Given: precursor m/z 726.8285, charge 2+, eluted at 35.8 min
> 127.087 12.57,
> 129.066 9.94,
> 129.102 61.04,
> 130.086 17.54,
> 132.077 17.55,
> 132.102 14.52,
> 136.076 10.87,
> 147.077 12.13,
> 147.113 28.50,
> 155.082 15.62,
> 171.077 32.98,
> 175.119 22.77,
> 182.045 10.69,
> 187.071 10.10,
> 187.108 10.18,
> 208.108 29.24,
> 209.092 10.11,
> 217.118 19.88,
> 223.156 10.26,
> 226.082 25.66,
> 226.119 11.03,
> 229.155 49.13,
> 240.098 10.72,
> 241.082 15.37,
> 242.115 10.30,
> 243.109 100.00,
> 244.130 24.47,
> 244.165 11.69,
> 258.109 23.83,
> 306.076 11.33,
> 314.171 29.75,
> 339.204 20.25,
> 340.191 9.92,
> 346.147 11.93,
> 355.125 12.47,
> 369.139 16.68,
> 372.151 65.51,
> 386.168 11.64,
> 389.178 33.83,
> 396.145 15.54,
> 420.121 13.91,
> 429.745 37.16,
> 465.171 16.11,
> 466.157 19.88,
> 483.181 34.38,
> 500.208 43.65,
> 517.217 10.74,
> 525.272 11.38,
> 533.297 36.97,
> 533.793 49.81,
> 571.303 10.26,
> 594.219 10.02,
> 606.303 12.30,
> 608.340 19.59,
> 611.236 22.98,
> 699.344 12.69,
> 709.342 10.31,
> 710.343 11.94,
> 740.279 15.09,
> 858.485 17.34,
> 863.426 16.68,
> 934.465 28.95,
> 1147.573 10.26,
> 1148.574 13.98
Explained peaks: y1 147.113 | y7 863.426 | y8 934.465 | y11 1147.573 | b2 306.076 | b4 420.121 | y1-H2O 129.102 | y1-NH3 130.086 | y11 13C 1148.574
Match: (+43.01)-DM(+15.99)GGVATTHEFTK, long shot

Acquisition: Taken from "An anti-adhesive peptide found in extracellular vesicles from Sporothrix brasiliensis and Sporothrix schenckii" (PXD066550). Sample source (organism): Sporothrix sp. The digesting enzyme was trypsin. These are HCD spectra acquired on Orbitrap Exploris 480.